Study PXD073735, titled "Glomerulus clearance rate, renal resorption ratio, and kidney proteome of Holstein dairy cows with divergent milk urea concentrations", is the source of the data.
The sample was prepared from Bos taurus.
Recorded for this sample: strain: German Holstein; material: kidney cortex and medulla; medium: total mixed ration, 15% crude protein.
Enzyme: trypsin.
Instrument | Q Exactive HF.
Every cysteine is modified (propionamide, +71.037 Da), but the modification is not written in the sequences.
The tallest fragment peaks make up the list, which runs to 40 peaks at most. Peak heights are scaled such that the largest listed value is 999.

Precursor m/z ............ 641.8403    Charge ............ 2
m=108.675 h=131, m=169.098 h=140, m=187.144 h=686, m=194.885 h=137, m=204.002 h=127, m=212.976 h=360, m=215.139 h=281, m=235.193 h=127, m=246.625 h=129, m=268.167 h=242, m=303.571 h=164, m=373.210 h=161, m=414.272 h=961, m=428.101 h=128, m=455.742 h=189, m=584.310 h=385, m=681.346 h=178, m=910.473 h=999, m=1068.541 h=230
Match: TLGTPTQPGSAPR
Confidence: very likely, 90%
Modified residues: none
Molecular formula: C54H91N17O19
Precursor error: -1.3 ppm
Source protein: Nucleoporin NUP53 (NUP35, F6QU27)
Residues: 293-305
Precursor neutral mass: 1281.666 Da
Peak assignments: 169.098: int. AP, 187.144: a2, 215.139: b2, 373.210: b4, 455.742: y9++, 584.310: y6, 681.346: b7-H2O, 910.473: y9, 1068.541: y11